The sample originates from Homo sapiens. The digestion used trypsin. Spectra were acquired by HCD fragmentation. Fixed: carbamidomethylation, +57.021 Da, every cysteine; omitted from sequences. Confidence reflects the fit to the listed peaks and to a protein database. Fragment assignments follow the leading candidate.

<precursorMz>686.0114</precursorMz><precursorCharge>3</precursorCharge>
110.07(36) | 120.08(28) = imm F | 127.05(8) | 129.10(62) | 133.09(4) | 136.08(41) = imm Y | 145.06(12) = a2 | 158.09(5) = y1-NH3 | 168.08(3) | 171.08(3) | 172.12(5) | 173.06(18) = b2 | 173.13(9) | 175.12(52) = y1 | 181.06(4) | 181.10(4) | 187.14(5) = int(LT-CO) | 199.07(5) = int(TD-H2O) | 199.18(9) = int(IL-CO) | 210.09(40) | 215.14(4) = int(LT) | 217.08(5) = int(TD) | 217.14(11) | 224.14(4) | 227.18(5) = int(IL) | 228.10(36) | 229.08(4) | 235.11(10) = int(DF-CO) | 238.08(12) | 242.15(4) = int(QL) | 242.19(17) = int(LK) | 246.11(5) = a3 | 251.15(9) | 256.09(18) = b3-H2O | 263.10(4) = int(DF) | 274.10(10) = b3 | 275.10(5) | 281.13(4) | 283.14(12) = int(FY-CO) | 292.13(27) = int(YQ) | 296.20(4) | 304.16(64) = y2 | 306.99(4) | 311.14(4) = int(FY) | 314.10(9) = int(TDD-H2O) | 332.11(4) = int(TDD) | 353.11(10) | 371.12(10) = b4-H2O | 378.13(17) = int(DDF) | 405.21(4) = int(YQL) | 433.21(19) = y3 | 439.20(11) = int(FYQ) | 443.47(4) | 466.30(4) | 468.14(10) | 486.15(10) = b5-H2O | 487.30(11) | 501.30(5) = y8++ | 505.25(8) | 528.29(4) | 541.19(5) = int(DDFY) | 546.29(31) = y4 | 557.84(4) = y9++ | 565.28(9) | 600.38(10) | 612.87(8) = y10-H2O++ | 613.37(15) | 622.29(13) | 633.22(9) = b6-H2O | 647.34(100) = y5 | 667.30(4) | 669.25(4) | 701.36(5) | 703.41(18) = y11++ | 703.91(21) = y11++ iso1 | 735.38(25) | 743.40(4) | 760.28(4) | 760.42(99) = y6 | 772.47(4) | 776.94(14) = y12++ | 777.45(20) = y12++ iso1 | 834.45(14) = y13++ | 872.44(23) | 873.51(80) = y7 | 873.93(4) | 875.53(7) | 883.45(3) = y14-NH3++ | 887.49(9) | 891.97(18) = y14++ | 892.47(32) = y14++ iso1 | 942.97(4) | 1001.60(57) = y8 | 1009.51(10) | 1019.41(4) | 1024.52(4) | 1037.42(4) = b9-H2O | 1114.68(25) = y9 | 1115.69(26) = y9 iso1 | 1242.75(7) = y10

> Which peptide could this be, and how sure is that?
1. DGTDDFYQLKILTLEER (99%)

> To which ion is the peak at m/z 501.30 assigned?
m/z 501.30 is identified as y8++, representing the last 8 residues (KILTLEER), charge 2+.

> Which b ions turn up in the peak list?
b2 and b3.

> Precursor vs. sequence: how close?
Calculated m/z: 686.0126; error: -1.8 ppm.